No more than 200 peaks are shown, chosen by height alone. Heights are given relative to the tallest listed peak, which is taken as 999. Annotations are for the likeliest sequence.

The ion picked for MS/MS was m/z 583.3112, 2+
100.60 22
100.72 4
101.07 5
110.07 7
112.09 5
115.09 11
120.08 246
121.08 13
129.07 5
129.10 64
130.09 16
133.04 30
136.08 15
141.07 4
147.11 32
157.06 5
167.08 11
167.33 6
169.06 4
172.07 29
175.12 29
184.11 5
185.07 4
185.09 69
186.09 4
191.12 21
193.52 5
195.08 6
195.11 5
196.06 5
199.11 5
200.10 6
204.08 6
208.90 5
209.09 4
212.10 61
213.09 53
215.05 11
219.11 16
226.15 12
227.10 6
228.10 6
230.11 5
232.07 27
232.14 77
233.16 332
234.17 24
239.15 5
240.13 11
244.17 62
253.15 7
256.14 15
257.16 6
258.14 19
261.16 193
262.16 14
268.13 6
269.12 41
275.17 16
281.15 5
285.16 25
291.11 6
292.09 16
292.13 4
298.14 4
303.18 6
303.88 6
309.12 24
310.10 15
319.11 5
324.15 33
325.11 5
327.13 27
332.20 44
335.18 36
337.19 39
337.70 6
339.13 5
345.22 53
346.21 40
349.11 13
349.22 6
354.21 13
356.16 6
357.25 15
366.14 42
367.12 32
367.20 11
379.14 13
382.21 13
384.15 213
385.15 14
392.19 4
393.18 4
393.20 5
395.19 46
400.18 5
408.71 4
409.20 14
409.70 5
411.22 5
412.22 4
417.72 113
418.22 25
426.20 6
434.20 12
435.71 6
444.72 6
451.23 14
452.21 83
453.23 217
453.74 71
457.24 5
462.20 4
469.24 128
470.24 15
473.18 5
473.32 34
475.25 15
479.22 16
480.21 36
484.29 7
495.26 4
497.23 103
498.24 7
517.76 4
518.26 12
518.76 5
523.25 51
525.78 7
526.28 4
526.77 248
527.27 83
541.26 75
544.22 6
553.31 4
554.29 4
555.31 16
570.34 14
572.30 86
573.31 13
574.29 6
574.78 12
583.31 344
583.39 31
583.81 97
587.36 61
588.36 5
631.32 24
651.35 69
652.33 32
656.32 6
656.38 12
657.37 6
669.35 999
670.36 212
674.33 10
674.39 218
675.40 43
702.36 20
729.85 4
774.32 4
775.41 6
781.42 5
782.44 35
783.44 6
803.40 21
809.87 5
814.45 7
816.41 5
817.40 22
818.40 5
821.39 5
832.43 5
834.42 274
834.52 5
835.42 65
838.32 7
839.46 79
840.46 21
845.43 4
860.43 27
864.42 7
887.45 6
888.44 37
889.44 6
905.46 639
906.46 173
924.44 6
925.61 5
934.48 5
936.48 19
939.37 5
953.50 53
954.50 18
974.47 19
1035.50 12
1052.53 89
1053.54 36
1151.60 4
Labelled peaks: 112.09 (imm. R-NH3) | 120.08 (imm. F) | 121.08 (imm. F iso1) | 133.04 (imm. C(cam)) | 175.12 (y1) | 191.12 (internal-FA-CO) | 204.08 (internal-AC(+57.02)-CO) | 219.11 (internal-FA) | 232.07 (internal-AC(+57.02)) | 232.14 (y2) | 233.16 (a2) | 234.17 (a2 iso1) | 261.16 (b2) | 262.16 (b2 iso1) | 319.11 (internal-AC(+57.02)S) | 332.20 (b3) | 337.70 (y6(2+)) | 345.22 (y3) | 379.14 (internal-FAC(+57.02)) | 408.71 (y7-H2O(2+)) | 409.20 (y7-NH3(2+)) | 409.70 (y7-NH3(2+) iso1) | 417.72 (y7(2+)) | 418.22 (y7(2+) iso1) | 444.72 (y8-NH3(2+)) | 453.23 (y8(2+)) | 453.74 (y8(2+) iso1) | 473.32 (y4) | 517.76 (y9-H2O(2+)) | 518.26 (y9-NH3(2+)) | 518.76 (y9-NH3(2+) iso1) | 526.77 (y9(2+)) | 527.27 (y9(2+) iso1) | 570.34 (y5-NH3) | 583.31 (parent(2+)) | 583.81 (parent(2+) iso1) | 587.36 (y5) | 588.36 (y5 iso1) | 656.38 (y6-H2O) | 657.37 (y6-NH3) | 674.39 (y6) | 675.40 (y6 iso1) | 816.41 (y7-H2O) | 817.40 (y7-NH3) | 818.40 (y7-NH3 iso1) | 821.39 (b7) | 834.42 (y7) | 835.42 (y7 iso1) | 887.45 (y8-H2O) | 888.44 (y8-NH3) | 889.44 (y8-NH3 iso1) | 905.46 (y8) | 906.46 (y8 iso1) | 934.48 (b8) | 974.47 (b9-NH3) | 1035.50 (y9-NH3) | 1052.53 (y9) | 1053.54 (y9 iso1)
Sequence: LFAC(+57.02)SNKIGR
Estimated confidence: 0.99
Theoretical neutral mass: 1164.6074 Da
Error: +0.4 ppm
Matched intensity: 51%
Cleavages seen: 9 of 9
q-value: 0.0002
Stretches of unproven order: none
Likely co-fragmented peptide: DPNGLPPEAQK/2 at m/z 583.30, with 147.11 (y1) | 213.09 (b2) | 275.17 (y2) | 327.13 (b3) | 346.21 (y3) | 384.15 (b4) | 475.25 (y4) | 497.23 (b5) | 572.30 (y5) | 669.35 (y6) | 782.44 (y7) | 839.46 (y8) | 953.50 (y9)

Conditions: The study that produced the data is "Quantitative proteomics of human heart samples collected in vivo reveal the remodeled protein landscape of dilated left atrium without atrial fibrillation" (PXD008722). Species sampled: Homo sapiens. Sample conditions: material: right atrium biopsy; clinical group: mitral valve regurgitation; fraction: 6. Digestion protease: trypsin. Fragmentation was carried out by HCD, with Q Exactive as the instrument.